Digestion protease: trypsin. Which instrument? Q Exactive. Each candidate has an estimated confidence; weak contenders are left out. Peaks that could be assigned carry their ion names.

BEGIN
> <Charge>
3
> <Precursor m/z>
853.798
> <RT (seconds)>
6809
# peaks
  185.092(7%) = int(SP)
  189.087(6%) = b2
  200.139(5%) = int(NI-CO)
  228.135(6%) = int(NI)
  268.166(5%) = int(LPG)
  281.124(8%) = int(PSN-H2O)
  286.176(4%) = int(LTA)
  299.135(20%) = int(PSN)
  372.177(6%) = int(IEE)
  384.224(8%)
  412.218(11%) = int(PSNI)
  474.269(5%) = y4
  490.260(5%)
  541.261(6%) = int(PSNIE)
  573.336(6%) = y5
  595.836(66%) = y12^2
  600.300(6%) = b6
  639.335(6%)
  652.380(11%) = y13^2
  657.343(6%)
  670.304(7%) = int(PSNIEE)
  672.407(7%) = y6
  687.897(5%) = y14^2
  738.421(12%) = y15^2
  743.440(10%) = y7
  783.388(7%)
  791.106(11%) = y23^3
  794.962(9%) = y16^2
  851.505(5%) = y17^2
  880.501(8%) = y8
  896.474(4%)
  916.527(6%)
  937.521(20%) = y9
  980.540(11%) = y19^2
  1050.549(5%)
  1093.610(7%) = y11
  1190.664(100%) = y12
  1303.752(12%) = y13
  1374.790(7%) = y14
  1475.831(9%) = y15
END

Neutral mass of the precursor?
Take the m/z, subtract 1.00728, multiply what remains by 3, and you get 2558.372 Da.

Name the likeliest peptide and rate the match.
{"TSPSNIEELLTALPGVGHAVVLGER": 0.99}